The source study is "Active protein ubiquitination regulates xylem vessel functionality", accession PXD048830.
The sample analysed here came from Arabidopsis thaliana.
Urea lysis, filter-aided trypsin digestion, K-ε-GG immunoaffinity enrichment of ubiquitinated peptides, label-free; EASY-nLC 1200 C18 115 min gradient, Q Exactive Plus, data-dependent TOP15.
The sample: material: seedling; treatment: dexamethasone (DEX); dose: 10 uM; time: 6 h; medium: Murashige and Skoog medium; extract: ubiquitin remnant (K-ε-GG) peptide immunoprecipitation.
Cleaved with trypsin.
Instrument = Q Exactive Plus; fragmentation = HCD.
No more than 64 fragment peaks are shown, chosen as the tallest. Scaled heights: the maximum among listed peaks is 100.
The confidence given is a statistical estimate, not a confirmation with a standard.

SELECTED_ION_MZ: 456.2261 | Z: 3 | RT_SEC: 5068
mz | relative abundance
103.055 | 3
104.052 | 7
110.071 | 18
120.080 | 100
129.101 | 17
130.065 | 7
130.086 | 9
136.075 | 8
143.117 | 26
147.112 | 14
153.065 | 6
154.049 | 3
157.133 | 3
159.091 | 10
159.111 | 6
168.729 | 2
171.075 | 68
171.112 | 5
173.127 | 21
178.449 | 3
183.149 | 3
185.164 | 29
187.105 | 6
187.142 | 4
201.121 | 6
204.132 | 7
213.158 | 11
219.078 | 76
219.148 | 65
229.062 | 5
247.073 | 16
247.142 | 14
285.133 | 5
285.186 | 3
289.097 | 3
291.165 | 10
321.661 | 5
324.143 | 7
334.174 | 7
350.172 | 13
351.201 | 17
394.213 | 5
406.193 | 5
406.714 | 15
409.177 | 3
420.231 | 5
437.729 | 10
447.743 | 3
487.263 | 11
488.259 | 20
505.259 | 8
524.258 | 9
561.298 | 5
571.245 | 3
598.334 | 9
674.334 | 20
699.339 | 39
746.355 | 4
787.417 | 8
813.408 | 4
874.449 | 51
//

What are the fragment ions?
y1+ +K 147.112, y2+ +G 204.132, y3+ +F 351.201, y4+ +H 488.259, y5+ +W 674.334, y6+ +L 787.417, y6++ 394.213, y7+ +S 874.449, y7++ 437.729, y8++ +V 487.263, b2+ +DM 247.073, y1-H2O+ 129.101, y1-NH3+ 130.086, y2-NH3+ 187.105, y3-NH3+ 334.174, b2-H2O+ 229.062, a2+ 219.078, internal SL-CO 173.127, internal SL 201.121, internal FV-CO 219.148, internal FV 247.142, internal HF 285.133, internal WH 324.143, internal SLWH 524.258, M immonium 104.052, H immonium 110.071, F immonium 120.080, W immonium 159.091

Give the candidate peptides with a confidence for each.
1) DMFVSLWHFGK: 0.99

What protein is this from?
Cytosolic sulfotransferase 12 (SOT12, P52839), residues 166 to 176 (not unique: other genes encoding it, 2).